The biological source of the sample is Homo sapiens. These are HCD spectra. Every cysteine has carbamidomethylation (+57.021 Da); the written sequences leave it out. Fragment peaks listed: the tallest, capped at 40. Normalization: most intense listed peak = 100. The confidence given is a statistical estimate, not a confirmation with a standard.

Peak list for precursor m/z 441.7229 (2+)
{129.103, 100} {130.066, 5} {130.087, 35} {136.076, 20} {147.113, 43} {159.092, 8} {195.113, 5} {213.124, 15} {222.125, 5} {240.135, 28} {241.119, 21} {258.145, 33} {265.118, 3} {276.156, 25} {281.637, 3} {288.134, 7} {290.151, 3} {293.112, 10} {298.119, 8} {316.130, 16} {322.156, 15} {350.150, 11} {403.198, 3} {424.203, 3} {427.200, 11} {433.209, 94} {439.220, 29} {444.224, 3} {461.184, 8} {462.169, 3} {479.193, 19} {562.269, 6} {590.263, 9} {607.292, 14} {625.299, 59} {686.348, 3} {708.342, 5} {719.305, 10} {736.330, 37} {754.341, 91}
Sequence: KEWYEK (very strong)
Mods: none
Calculated monoisotopic mass: 881.4283 Da
Precursor mass error: +3.3 ppm
Backbone bonds with an ion: 5 of 5
Observed mass: 881.431 Da
Peaks accounted for: 129.103 -> y1-H2O | 433.209 -> precursor-NH3^2 | 754.341 -> y5 | 625.299 -> y4 | 147.113 -> y1 | 736.330 -> b5 | 130.087 -> y1-NH3 | 258.145 -> b2 | 439.220 -> y3 | 240.135 -> b2-H2O | 276.156 -> y2 | 241.119 -> b2-NH3 | 136.076 -> imm. Y | 479.193 -> internal EWY | 316.130 -> internal EW | 322.156 -> internal WY-CO | 607.292 -> b4 | 427.200 -> b3-NH3 | 350.150 -> internal WY | 293.112 -> internal YE | 719.305 -> b5-NH3 | 590.263 -> b4-NH3 | 298.119 -> internal EW-H2O | 461.184 -> internal EWY-H2O | 159.092 -> imm. W | 288.134 -> internal EW-CO | 444.224 -> b3 | 265.118 -> internal YE-CO